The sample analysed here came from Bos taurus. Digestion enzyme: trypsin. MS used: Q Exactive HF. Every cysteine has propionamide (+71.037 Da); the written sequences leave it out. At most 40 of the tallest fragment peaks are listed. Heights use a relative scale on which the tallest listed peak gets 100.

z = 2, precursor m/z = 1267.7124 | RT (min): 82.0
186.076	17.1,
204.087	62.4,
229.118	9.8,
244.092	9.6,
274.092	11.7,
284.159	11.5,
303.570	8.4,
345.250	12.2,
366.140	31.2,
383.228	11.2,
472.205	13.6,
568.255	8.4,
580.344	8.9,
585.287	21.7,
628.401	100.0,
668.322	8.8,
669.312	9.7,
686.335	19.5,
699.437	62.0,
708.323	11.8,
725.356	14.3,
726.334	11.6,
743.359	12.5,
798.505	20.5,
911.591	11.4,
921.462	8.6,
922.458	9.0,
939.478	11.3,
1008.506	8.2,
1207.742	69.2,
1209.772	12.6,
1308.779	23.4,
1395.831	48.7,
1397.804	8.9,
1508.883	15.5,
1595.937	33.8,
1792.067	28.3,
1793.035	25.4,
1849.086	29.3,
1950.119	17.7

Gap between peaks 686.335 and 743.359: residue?
A gap of 57.024 fits glycine (G), residue mass 57.021.

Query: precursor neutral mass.
It is 2533.410 Da, since (m/z − 1.00728) × 2 gives that value.

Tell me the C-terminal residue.
K = lysine.

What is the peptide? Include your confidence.
DLENLTGPVSLSTPAQLVAPSVVVK
Estimated confidence: 99%
Alternative assignments: none in contention

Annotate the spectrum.
628.401 = y6, 1207.742 = y12, 699.437 = y7, 1395.831 = y14, 1595.937 = y16, 1849.086 = y19, 1792.067 = y18, 1308.779 = y13, 585.287 = b5, 798.505 = y8, 686.335 = b6, 1950.119 = y20, 1508.883 = y15, 725.356 = b7-18, 472.205 = b4, 743.359 = b7, 345.250 = y3, 726.334 = b7-17, 284.159 = int PVS, 911.591 = y9, 939.478 = b9, 383.228 = int PSVV, 229.118 = b2, 669.312 = b6-17, 244.092 = int EN, 922.458 = b9-17, 580.344 = int PAQLVA, 668.322 = b6-18, 921.462 = b9-18, 568.255 = b5-17, 1008.506 = b10-18

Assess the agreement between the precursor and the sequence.
By calculation the m/z is 1267.7074, which means an error of +3.9 ppm.